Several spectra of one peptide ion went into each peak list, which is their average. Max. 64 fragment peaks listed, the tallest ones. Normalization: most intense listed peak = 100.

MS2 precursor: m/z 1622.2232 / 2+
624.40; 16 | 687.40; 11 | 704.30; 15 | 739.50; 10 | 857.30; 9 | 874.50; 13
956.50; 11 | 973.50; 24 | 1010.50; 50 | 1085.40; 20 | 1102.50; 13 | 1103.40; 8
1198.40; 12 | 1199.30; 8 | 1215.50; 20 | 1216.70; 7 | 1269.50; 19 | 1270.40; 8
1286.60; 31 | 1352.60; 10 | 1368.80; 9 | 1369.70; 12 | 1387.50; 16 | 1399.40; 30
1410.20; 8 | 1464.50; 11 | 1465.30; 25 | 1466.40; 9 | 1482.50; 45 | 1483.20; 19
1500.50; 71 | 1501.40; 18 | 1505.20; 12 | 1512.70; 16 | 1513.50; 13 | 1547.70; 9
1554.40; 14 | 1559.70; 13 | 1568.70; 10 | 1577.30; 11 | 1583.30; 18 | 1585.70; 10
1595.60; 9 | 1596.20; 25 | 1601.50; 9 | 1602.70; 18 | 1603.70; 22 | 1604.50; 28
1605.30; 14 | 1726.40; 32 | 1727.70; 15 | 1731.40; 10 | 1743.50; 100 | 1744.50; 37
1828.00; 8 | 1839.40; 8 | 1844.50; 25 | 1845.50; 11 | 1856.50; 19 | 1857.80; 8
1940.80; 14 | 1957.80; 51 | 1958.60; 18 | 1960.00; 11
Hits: {"C(cam)HQYDGLVELATIC(cam)ALC(cam)NDSALDYNEAK": 0.99}
PTMs: carbamidomethylation on C1, carbamidomethylation on C14 and carbamidomethylation on C17; Formula: C136H211N37O49S3; Share of listed intensity explained: 59%; Backbone bonds with an ion: 11 of 27; Protein match: Sarcoplasmic/endoplasmic reticulum calcium ATPase 2 (Atp2a2, P11507); Protein positions: 404-431; Residues the ladder does not order: C1-D5, G6-V8, C14-A15, C17-D19, S20-D23, Y24-K28
Assignments: 1743.50: y15 | 1500.50: b13 | 1957.80: y17 | 1010.50: y9 | 1482.50: b13-H2O | 1744.50: y15 isotope | 1286.60: b11 | 1399.40: y12 | 973.50: b8 | 1085.40: b9-NH3 | 1215.50: b10 | 1269.50: b11-NH3 | 1856.50: y16 | 1501.40: b13 isotope | 1512.70: y13 | 1387.50: b12 | 624.40: y5 | 704.30: b5 | 1940.80: y17-NH3 | 1102.50: b9 | 1513.50: y13 isotope | 1198.40: b10-NH3 | 1369.70: b12-H2O | 857.30: b7-NH3 | 1199.30: b10-NH3 isotope | 1103.40: b9 isotope | 1828.00: b16-NH3 | 1270.40: b11-NH3 isotope | 1216.70: b10 isotope

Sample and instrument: Biological source: Rattus norvegicus. Ion dissociation was performed by CID. The fragment scans are low resolution (about ±0.5 m/z).